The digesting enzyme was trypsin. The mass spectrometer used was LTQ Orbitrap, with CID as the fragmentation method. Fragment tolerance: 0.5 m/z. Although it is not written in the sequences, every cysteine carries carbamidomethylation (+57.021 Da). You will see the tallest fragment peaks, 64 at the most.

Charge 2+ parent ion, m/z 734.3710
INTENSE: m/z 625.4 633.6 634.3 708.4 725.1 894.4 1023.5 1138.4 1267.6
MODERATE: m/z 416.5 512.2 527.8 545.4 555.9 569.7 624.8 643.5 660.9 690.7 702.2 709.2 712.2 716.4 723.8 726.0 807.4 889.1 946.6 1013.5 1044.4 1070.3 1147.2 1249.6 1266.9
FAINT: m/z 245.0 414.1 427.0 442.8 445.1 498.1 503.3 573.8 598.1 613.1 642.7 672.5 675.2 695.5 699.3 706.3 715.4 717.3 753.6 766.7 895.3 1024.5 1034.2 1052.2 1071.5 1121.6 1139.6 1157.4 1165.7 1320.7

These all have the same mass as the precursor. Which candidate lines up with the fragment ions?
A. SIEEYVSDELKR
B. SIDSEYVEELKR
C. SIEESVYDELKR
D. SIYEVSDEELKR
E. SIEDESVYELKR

E, SIEDESVYELKR. Ion types: b and y; matched: 9 for A, 8 for B, 9 for C, 7 for D and 17 for E.

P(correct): 0.99
Identified fragments: y10(2+) at 634.3, y5 at 708.4, y7 at 894.4, y10 at 1267.6, y10-H2O(2+) at 625.4, y8 at 1023.5, y9 at 1138.4, parent-H2O(2+) at 725.1, y6 at 807.4, y9(2+) at 569.7, y4 at 545.4, y11(2+) at 690.7, y3 at 416.5, y8(2+) at 512.2, y5 iso1 at 709.2, y10-H2O at 1249.6, b9 at 1052.2, b4 at 445.1, b4-H2O at 427.0